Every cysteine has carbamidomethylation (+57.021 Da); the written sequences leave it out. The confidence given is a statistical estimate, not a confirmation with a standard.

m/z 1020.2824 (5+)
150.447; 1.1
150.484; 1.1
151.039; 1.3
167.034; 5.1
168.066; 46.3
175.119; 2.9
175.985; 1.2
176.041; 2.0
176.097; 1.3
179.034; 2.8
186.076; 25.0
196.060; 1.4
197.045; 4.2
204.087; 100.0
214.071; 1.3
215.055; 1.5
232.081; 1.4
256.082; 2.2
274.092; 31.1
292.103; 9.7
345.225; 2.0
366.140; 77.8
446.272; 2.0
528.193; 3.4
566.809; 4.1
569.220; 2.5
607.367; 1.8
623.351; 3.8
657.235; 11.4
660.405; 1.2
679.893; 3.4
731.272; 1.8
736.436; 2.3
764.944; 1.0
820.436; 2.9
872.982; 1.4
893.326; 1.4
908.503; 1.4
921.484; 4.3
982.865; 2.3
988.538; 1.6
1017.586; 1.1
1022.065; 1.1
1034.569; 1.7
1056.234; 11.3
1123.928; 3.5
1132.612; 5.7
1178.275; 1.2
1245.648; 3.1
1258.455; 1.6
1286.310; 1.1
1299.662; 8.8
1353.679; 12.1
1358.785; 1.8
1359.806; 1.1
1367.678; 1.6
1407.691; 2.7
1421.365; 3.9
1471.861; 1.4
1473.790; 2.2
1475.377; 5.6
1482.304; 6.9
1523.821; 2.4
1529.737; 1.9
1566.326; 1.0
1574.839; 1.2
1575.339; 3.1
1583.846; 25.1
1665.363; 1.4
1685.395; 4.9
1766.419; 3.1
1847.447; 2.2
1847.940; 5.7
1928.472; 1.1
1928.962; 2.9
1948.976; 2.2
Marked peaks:
  175.119 y1 +R
  345.225 y3 +GL
  446.272 y4 +T
  660.405 y6 +TL
  820.436 y7 +C
  921.484 y8 +T
  1034.569 y9 +L
  607.367 b5
  1017.586 b9
  1132.612 b10 +D
  566.809 b10++
  623.351 b11++ +L
  1358.785 b12 +L
  679.893 b12++
  1471.861 b13 +L
  736.436 b13++
  764.944 b14++ +G
  872.982 b16++ +SE
  908.503 b17++ +A
  1022.065 b19++ +NL
  168.066 HexNAc-2H2O oxonium
  186.076 HexNAc-H2O oxonium
  204.087 HexNAc oxonium
  366.140 HexHexNAc oxonium
  528.193 Hex2HexNAc oxonium
  988.538 Y0+++
  1056.234 Y1+++
  1123.928 Y2+++
  1482.304 Y0++
  1583.846 Y1++
  1685.395 Y2++
  1766.419 Y3++
  1847.447 Y4++
  1928.472 Y5++
  1847.940 Y4++ isotope
  1928.962 Y5++ isotope
Leading candidate: LSLHRPALEDLLLGSEANLTCTLTGLR with an N-glycan of about 2134 Da, composition not settled
Match confidence: 0.90
Also possible: -

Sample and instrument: Sample conditions: material: plasma. Protease used: trypsin. Fragmentation technique: HCD.